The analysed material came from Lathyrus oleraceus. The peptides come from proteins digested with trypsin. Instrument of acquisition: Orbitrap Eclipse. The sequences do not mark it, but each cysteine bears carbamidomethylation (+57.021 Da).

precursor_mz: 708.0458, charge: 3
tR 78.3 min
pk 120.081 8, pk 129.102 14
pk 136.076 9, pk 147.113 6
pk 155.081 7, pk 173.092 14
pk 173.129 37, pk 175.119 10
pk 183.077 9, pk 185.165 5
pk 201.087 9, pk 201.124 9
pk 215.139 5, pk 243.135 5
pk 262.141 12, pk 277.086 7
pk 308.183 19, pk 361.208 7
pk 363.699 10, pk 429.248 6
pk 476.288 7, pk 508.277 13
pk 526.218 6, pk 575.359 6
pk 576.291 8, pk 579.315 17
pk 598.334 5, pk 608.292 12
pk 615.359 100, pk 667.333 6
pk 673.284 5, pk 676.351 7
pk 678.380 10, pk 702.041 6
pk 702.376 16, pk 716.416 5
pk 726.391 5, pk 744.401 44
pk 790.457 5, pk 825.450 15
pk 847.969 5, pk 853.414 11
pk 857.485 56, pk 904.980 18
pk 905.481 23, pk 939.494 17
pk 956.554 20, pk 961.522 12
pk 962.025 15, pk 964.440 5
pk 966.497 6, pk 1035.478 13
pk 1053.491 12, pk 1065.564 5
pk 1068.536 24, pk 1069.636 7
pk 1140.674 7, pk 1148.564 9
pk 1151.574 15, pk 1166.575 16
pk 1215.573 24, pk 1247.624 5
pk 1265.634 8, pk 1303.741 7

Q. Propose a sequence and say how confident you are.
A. {"EAIDDFKYALVLEPTNKR": "near certain, 99%"}

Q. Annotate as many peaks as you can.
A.
* 615.359 = y5
* 857.485 = y7
* 744.401 = y6
* 905.481 = y15²⁺ isotope
* 956.554 = y8
* 308.183 = y5²⁺
* 904.980 = y15²⁺
* 702.376 = precursor-NH3³⁺
* 1166.575 = b10
* 962.025 = y16²⁺ isotope
* 173.092 = a2
* 1035.478 = b9-H2O
* 1053.491 = b9
* 961.522 = y16²⁺
* 175.119 = y1
* 363.699 = y6-H2O²⁺
* 201.087 = b2
* 183.077 = b2-H2O
* 1148.564 = b10-H2O
* 136.076 = imm. Y
* 1265.634 = b11
* 120.081 = imm. F
* 476.288 = int KYAL
* 1303.741 = y11
* 1069.636 = y9
* 1140.674 = y10
* 526.218 = b5-H2O
* 702.041 = precursor-H2O³⁺
* 429.248 = y7²⁺
* 1247.624 = b11-H2O
* 215.139 = int LE-CO
* 726.391 = y6-H2O
* 598.334 = y5-NH3
* 716.416 = y12²⁺
* 964.440 = b8-H2O
* 243.135 = int LE
* 673.284 = b6-H2O

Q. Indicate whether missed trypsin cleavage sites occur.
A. Yes: after K7 and K17 (2 in all).